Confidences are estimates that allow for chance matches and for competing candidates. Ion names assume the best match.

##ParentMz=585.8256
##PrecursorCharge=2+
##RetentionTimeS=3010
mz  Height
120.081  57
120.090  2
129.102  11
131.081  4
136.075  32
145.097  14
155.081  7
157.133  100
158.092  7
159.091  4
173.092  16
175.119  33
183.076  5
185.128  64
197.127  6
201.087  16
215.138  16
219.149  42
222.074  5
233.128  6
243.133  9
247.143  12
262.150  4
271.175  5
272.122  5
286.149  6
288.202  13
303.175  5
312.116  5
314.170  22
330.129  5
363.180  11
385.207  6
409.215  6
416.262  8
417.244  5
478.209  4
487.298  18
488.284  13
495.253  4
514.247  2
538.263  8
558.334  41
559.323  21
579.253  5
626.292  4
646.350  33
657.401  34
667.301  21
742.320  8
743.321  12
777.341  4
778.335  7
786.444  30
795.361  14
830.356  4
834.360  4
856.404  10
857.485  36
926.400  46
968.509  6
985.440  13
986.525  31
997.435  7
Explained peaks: 175.119 y1 +R; 303.175 y2 +Q; 416.262 y3 +L; 487.298 y4 +A; 558.334 y5 +A; 657.401 y6 +V; 786.444 y7 +E; 857.485 y8 +A; 986.525 y9 +E; 185.128 b2 +AL; 314.170 b3 +E; 385.207 b4 +A; 514.247 b5 +E; 158.092 y1-NH3; 286.149 y2-NH3; 968.509 y9-H2O; 157.133 a2; 173.092 internal EA-CO; 183.076 internal EA-H2O; 201.087 internal EA; 215.138 internal LE-CO; 243.133 internal LE; 312.116 internal EAE-H2O; 330.129 internal EAE
Assignment: ALEAEVAALQR, almost certain
Mods: none
Precursor mass error: -3.2 ppm
Explained intensity: 52%
Bond coverage: 9 of 10
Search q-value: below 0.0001
Protein: Centromere protein P (Cenpp, Q9CZ92)
Residues: 10-20
Taxon: Mus musculus
Stretches of unproven order: A1-L2
Probably co-isolated: FVMQEEFSR [z=2] - 247.143 b2; 262.150 y2; 538.263 y4; 667.301 y5; 795.361 y6; 926.400 y7

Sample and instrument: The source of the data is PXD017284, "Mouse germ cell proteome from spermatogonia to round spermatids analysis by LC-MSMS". This one is from Mus musculus. The sample: material: male germ cells; time: round spermatids; fraction: fraction 1. Digestion enzyme: trypsin. Acquired on Q Exactive HF with HCD.